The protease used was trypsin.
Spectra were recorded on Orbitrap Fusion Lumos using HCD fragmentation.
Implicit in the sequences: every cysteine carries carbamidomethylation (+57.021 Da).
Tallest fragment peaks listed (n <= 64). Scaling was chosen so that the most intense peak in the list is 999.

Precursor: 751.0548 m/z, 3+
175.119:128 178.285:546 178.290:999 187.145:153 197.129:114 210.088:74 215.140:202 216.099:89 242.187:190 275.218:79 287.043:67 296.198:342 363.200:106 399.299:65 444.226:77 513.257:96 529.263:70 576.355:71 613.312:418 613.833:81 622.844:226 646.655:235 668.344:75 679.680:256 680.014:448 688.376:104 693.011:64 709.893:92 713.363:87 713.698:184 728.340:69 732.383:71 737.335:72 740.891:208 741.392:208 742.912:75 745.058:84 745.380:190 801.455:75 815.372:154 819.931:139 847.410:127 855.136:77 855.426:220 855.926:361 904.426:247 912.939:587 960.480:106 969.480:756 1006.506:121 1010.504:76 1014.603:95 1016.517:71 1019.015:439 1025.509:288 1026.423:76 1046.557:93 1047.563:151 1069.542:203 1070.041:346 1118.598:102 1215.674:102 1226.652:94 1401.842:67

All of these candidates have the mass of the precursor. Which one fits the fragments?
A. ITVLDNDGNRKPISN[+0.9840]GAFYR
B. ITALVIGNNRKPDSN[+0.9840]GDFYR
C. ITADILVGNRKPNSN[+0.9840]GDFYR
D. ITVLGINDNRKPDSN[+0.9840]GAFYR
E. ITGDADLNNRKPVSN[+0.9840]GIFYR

Candidate A.

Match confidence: high
Fragment annotation: y1 at 175.119, a2 at 187.145, b2-H2O at 197.129, b2 at 215.140, b3-H2O at 296.198, y9^2 at 513.257, y5 at 613.312, b11^2 at 613.833, y17^3 at 646.655, y18^3 at 679.680, y18^3 iso1 at 680.014, b13-H2O^2 at 709.893, y19^3 at 713.363, y19^3 iso1 at 713.698, y6 at 728.340, y13-NH3^2 at 732.383, y13^2 at 740.891, y13^2 iso1 at 741.392, precursor-H2O^3 at 745.058, precursor-NH3^3 at 745.380, y7 at 815.372, b15^2 at 819.931, y15^2 at 855.426, y15^2 iso1 at 855.926, y16-NH3^2 at 904.426, y16^2 at 912.939, y17-H2O^2 at 960.480, y17^2 at 969.480, y18-NH3^2 at 1010.504, y18^2 at 1019.015, y9 at 1025.509, y19^2 at 1069.542, y19^2 iso1 at 1070.041, b11 at 1226.652